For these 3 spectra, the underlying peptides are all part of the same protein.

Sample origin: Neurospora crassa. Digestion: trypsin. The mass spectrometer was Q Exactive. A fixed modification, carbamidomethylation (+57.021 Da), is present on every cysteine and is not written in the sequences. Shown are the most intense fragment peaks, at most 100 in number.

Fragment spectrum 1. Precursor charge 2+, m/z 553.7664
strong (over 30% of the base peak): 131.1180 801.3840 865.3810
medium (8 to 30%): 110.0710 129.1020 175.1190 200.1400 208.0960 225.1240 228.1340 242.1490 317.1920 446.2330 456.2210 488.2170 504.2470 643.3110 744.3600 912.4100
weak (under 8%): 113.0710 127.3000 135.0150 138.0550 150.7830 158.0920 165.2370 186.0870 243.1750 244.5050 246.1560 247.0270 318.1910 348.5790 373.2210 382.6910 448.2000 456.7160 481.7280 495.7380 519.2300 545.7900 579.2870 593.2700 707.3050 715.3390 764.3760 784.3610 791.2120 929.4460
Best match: LQGTNM[Oxidation]EAAR
Probability correct: 0.99
Identified fragments:
ion	m/z
y1	175.12
y2	246.16
y3	317.19
y4	446.23
y5	593.27
y6	707.31
y8	865.38
b2	242.15
y1-NH3	158.09
y6-CH4SO	643.31
y7-CH4SO	744.36
y8-CH4SO	801.38
y9-CH4SO	929.45
y9-H2O^2	488.22
b2-NH3	225.12

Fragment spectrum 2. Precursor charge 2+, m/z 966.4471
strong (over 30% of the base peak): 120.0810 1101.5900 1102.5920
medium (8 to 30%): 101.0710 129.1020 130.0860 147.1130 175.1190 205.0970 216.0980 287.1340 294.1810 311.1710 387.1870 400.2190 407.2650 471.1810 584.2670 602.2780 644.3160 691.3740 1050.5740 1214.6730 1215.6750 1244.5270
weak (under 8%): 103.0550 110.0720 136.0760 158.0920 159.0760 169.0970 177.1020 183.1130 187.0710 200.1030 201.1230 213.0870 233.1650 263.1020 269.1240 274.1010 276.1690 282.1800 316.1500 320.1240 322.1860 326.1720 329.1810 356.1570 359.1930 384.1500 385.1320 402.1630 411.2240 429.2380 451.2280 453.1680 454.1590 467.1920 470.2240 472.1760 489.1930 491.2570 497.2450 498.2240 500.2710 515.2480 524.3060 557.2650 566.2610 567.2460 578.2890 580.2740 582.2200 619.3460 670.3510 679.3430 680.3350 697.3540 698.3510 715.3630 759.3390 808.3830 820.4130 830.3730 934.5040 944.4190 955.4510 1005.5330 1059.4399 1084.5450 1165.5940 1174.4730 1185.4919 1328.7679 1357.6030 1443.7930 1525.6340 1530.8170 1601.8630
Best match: FGFDDNADFRQPDIFK
Probability correct: 0.99
Identified fragments:
ion	m/z
y1	147.11
y2	294.18
y3	407.27
y5	619.35
y8	1050.57
y9	1165.59
b2	205.10
b4	467.19
b5	582.22
b10	1185.49
b13	1525.63
y1-H2O	129.10
y1-NH3	130.09
y2-H2O	276.17
a2	177.10
int(GFD)	320.12
int(PDI)	326.17
int(RQPD)	497.25
Q immonium	101.07
F immonium	120.08

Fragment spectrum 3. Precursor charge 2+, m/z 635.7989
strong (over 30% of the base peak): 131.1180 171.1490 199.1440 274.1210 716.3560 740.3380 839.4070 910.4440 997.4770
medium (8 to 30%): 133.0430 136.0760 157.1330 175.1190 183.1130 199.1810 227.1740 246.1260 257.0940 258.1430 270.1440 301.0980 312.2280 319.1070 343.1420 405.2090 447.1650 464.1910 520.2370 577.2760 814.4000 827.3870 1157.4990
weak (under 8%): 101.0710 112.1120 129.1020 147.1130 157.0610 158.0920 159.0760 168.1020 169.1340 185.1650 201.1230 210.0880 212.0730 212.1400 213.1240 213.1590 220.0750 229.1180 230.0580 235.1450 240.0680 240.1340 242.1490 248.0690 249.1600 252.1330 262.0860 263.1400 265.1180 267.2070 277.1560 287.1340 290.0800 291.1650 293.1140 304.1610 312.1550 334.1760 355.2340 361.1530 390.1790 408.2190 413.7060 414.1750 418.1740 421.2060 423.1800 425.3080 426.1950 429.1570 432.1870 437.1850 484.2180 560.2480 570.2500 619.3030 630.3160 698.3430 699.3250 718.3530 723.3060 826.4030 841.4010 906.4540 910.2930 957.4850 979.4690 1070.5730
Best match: LCSAVYICER
Probability correct: 0.99
Identified fragments:
ion	m/z
y1	175.12
y2	304.16
y3	464.19
y4	577.28
y5	740.34
y6	839.41
y7	910.44
y8	997.48
y9	1157.50
b2	274.12
b3	361.15
b4	432.19
y1-NH3	158.09
y2-NH3	287.13
y3-NH3	447.17
y4-NH3	560.25
y5-NH3	723.31
y8-H2O	979.47
y9-H2O^2	570.25
b3-H2O	343.14
b4-H2O	414.18
a2	246.13
int(SA)	159.08
int(CS-CO)	220.08
int(CS-H2O)	230.06
int(VY-CO)	235.15
int(SAV-H2O)	240.13
int(CS)	248.07
int(YI-CO)	249.16
int(SAV)	258.14
int(CE-CO)	262.09
int(VY)	263.14
int(YI)	277.16
int(CE)	290.08
int(CSA-H2O)	301.10
int(CSA)	319.11
int(AVY)	334.18
int(CSAV)	418.17
int(SAVY)	421.21
int(YIC)	437.19
C(cam) immonium	133.04
Y immonium	136.08

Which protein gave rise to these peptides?
Succinate--CoA ligase [ADP-forming] subunit beta, mitochondrial (tca-9, Q9P567).

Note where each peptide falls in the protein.
LCSAVYICER (135-144), FGFDDNADFRQPDIFK (259-274), LQGTNMEAAR (392-401).

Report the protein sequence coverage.
Covered: 36 of 447 residues = 8%.